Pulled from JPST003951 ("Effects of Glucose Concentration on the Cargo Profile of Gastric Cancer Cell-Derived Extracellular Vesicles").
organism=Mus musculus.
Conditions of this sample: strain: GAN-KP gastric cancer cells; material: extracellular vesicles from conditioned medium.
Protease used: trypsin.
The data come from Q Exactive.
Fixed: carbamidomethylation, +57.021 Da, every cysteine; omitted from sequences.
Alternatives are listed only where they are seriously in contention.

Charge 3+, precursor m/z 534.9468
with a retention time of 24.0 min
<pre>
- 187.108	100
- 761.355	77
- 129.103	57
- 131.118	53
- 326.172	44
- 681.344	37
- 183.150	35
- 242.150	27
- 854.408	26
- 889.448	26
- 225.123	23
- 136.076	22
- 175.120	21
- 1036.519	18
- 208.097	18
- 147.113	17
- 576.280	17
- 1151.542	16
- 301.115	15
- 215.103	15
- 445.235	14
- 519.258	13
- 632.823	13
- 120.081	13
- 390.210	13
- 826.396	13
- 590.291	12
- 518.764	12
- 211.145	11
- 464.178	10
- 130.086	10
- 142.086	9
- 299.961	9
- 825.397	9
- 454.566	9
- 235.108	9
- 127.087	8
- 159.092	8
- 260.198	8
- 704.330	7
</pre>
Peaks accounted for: 761.355 = y7, 326.172 = int PLD, 681.344 = y12²⁺, 183.150 = int PL-CO, 242.150 = b2, 889.448 = y8, 225.123 = b2-NH3, 175.120 = y1, 1036.519 = y9, 576.280 = y10²⁺, 1151.542 = y10, 445.235 = y8²⁺, 519.258 = y4, 632.823 = y11²⁺, 120.081 = immonium F, 390.210 = y3, 590.291 = y5, 518.764 = y9²⁺, 211.145 = int PL, 454.566 = y12³⁺, 704.330 = y6
Sequences that fit:
1) LQPLDFKGNAEQSR (confident, 99%)
Modified residues: none
Elemental formula: C69H111N21O23
Precursor error: +1.5 ppm
Intensity explained: 52%
Protein match: Antithrombin-III (SERPINC1, P41361)
Organism: Bos taurus
Neutral mass: 1601.819 Da